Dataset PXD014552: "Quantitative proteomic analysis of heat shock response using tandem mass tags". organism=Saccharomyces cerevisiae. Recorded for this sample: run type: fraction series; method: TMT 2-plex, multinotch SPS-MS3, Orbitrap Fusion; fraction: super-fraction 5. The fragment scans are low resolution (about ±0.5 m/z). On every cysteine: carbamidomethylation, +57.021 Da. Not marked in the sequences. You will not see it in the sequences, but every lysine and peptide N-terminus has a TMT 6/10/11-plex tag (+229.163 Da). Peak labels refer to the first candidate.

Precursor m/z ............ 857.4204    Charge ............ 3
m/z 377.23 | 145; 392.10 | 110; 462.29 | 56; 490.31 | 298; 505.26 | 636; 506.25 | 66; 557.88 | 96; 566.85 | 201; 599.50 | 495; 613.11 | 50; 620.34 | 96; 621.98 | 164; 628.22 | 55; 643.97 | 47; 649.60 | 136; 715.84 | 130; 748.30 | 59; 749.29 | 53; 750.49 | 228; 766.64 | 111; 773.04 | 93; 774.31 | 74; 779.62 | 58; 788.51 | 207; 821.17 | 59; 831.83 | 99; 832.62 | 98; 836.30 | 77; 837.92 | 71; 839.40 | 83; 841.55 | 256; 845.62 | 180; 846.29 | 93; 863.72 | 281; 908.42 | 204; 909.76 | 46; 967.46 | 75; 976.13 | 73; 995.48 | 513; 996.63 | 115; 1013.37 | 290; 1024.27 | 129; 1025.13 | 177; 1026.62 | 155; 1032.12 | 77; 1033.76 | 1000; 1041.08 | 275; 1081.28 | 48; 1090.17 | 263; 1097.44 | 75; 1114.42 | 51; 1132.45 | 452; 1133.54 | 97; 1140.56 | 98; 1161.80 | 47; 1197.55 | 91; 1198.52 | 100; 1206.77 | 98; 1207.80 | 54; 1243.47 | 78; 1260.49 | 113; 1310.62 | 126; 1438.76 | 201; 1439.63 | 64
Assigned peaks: y3 392.10 | y4 505.26 | y5 620.34 | y6 748.30 | y7 908.42 | y8 995.48 | y9 1132.45 | y9^2 566.85 | y10 1260.49 | y12^2 715.84 | y13^2 773.04 | y17^2 1041.08 | y18^2 1097.44 | b1 377.23 | b2 490.31 | b4 750.49 | b6 1026.62 | b7 1140.56 | b8 1197.55 | b8^2 599.50 | b9 1310.62 | b10 1438.76 | b11^2 788.51 | b12^2 831.83 | b14^2 976.13 | b15^2 1033.76 | b16^2 1090.17 | b18^2 1198.52 | y9-H2O 1114.42 | y9-H2O^2 557.88 | y10-NH3 1243.47 | y10-H2O^2 621.98 | y17-H2O^2 1032.12 | b11-H2O^2 779.62 | b16-H2O^2 1081.28 | a2 462.29 | y4 isotope 506.25 | y8 isotope 996.63 | y9 isotope 1133.54 | b10 isotope 1439.63
Proposed peptide: FIPYLYNGLQHSCQDIGCR
Probability: 0.99
Elemental formula: C111[13C]4H173N30[15N]O32S2
Error: -0.6 ppm
Backbone bonds with an ion: 15 of 18
Measured neutral mass: 2569.239 Da
Residues whose order the peaks leave open: P3-Y4, L5-Y6, G17-C18